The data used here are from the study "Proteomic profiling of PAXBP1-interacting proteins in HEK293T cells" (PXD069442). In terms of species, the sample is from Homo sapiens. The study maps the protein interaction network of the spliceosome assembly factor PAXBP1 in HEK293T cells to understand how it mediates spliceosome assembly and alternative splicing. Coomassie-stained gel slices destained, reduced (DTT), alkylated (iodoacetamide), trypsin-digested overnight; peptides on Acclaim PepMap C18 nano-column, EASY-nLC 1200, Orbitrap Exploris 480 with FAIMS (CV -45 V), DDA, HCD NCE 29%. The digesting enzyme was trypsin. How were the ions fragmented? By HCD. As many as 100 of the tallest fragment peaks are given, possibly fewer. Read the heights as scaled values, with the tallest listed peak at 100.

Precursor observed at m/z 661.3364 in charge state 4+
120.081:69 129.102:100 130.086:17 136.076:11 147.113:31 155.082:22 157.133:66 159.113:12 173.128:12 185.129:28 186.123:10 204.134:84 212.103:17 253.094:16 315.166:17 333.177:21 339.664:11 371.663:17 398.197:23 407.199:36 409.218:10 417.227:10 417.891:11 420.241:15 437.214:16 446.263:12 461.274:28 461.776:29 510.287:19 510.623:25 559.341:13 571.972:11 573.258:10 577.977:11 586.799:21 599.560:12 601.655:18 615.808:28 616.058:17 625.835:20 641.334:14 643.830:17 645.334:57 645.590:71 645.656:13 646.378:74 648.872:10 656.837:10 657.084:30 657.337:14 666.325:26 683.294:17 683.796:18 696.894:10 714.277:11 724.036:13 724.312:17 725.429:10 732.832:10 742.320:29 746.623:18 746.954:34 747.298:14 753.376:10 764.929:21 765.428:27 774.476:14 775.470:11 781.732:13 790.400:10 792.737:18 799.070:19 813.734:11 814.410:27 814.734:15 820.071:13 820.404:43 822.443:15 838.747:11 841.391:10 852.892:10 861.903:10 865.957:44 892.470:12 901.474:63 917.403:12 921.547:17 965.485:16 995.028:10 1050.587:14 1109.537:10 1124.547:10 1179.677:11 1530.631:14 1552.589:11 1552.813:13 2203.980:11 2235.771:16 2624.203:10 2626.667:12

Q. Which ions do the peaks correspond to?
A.
y1+ +K: 147.11
y2+ +G: 204.13
y3+ +E: 333.18
y4+ +I: 446.26
y5+ +L: 559.34
y6+ +S: 646.38
y7+ +K: 774.48
y8+ +F: 921.55
y8++: 461.27
y9+ +E: 1050.59
y13++: 764.93
y13+++: 510.29
y14++ +D: 822.44
y15++ +S: 865.96
y16++ +A: 901.47
y21+++: 781.73
y22+++ +D: 820.07
b2+ +AL: 185.13
b4+ +DH: 437.21
b7+ +AM[Oxidation]S: 742.32
b7++: 371.66
b8+ +V: 841.39
b13++: 683.29
b14++ +V: 732.83
b18+++: 666.33
b22+++: 813.73
y1-H2O+: 129.10
y1-NH3+: 130.09
y2-H2O+: 186.12
y3-H2O+: 315.17
y16-H2O++: 892.47
b7-H2O+: 724.31
b16-NH3++: 852.89
a2+: 157.13
a4+: 409.22
prec-CH4SO++++: 645.33
prec-H2O++++: 656.84
prec-NH3++++: 657.08
internal DH: 253.09
F immonium: 120.08
y8++ iso1: 461.78
y13+++ iso1: 510.62
prec-CH4SO++++ iso1: 645.59
prec-NH3++++ iso1: 657.34
b13++ iso1: 683.80
y13++ iso1: 765.43

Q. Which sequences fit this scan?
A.
1. ALDHAM[Oxidation]SVASDHNVKEFKSLIEGK 0.99